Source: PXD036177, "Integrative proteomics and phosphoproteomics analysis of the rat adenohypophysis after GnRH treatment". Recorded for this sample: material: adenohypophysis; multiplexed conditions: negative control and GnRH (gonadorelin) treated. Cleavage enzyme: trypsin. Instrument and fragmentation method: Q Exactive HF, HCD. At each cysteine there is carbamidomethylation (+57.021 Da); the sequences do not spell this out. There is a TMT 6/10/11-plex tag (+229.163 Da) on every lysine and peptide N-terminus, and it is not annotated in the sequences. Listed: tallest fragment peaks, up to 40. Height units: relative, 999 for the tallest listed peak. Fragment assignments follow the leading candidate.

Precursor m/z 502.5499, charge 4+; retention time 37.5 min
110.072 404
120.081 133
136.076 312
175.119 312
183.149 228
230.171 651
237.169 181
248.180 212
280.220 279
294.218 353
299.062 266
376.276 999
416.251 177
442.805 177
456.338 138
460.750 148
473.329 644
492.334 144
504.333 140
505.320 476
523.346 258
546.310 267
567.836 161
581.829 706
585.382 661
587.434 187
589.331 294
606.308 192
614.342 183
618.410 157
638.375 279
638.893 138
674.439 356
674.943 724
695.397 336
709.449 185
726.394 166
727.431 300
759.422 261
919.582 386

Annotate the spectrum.
136.076: immonium Y
230.171: cleaved tag
376.276: y1
416.251: b3²⁺
505.320: y2
546.310: b5²⁺
581.829: b6²⁺
618.410: y3
638.375: b7²⁺
695.397: b8²⁺

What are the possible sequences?
EN(deam)KPYALNLEK
Assignment confidence: good, 95%
Runners-up: none

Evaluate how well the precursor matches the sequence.
Theory gives m/z 502.5487; the error is then +2.4 ppm.

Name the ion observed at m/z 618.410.
m/z 618.410 = y3; the last 3 residues (LEK), charge 1+.

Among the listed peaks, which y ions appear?
y1, y2 and y3.

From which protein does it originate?
Secretogranin-2 (Scg2, P10362), residues 133 to 143 (shared; other genes: 1).